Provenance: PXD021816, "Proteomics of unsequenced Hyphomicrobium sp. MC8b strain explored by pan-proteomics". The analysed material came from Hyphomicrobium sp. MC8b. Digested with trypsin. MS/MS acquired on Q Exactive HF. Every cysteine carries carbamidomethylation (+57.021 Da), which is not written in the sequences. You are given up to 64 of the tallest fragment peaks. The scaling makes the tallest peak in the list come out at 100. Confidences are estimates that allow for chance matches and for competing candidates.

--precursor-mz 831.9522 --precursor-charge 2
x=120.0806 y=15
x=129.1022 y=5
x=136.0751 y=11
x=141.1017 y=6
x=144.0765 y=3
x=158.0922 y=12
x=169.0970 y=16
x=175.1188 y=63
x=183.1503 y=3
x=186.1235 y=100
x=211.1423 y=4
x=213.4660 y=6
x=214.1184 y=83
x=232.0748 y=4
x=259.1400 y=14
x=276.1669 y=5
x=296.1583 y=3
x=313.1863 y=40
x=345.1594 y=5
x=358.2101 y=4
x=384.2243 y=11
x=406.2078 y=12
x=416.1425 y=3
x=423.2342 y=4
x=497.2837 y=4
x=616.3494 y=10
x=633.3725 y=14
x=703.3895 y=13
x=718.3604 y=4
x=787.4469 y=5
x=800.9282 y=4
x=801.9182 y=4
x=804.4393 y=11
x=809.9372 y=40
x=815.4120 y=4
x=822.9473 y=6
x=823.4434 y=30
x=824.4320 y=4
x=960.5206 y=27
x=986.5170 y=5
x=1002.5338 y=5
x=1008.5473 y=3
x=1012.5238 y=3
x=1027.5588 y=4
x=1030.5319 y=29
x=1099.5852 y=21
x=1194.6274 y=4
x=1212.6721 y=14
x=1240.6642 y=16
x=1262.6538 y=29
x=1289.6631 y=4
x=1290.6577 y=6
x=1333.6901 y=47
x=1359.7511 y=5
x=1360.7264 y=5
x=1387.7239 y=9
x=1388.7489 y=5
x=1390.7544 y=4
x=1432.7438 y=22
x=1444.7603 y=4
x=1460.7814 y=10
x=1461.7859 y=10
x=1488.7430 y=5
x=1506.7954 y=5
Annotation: 175.1188 (y1), 276.1669 (y2), 423.2342 (y3), 633.3725 (y5), 960.5206 (y8), 214.1184 (b2), 313.1863 (b3), 384.2243 (b4), 703.3895 (b6), 1030.5319 (b9), 1240.6642 (b11), 158.0922 (y1-NH3), 259.1400 (y2-NH3), 406.2078 (y3-NH3), 616.3494 (y5-NH3), 1099.5852 (y9-NH3), 1262.6538 (y10-NH3), 1333.6901 (y11-NH3), 296.1583 (b3-NH3), 815.4120 (b7-NH3), 1012.5238 (b9-H2O), 186.1235 (a2), 1002.5338 (a9), 1212.6721 (a11), 822.9473 (parent-H2O^2+), 823.4434 (parent-NH3^2+), 183.1503 (internal PL-CO), 211.1423 (internal PL), 358.2101 (internal PLF), 120.0806 (immonium F), 136.0751 (immonium Y)
Call: NVVAYREPTPLFTR
Estimated confidence: 99%
Modifications: none
Chemical formula: C76H119N21O21
Theoretical neutral mass: 1661.8889 Da
Error: +0.5 ppm
Protein: Ribonuclease E (rne, N0B2L6)
Neutral mass: 1661.890 Da
Order taken from the database: N1-V2, Y5-R6, E7-T9, P10-L11